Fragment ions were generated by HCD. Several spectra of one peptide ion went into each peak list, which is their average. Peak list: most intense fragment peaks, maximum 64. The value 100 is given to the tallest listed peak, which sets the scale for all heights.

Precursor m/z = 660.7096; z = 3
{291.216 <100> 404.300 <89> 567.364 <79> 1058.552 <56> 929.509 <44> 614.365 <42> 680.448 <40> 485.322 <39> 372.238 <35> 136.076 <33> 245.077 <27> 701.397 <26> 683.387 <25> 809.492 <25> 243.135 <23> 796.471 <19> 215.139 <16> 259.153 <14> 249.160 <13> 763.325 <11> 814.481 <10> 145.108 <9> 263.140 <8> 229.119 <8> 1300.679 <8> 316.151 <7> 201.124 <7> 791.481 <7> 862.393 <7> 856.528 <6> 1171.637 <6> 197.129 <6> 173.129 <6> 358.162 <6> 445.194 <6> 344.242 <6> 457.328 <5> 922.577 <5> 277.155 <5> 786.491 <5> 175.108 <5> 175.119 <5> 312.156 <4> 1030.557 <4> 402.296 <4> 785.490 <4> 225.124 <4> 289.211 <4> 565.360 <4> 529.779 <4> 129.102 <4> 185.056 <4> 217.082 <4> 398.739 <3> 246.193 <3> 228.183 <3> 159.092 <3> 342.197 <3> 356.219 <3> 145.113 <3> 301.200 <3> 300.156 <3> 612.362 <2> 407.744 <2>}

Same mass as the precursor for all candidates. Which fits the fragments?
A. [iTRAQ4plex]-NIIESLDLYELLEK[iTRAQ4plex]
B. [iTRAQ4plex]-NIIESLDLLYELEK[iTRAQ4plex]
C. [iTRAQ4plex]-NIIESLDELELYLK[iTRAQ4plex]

C fits best.

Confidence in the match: very high
Assignments:
  136.076 imm(Y)
  145.108 cleaved tag
  173.129 internal SL-CO
  201.124 internal SL
  215.139 internal IE-CO
  217.082 internal ES
  225.124 internal IE-H2O
  229.119 internal LD
  243.135 internal IE
  245.077 internal DE
  249.160 internal LY-CO
  259.153 b1
  277.155 internal LY
  291.216 y1
  316.151 internal SLD
  344.242 a2
  356.219 internal IIE
  358.162 internal LDE
  372.238 b2
  404.300 y2
  445.194 internal ESLD
  457.328 a3
  485.322 b3
  567.364 y3
  614.365 b4
  680.448 y4
  683.387 b5-H2O
  701.397 b5
  786.491 a6
  791.481 y5-H2O
  796.471 b6-H2O
  809.492 y5
  814.481 b6
  922.577 y6
  929.509 b7
  1030.557 a8
  1058.552 b8
  1171.637 b9
  1300.679 b10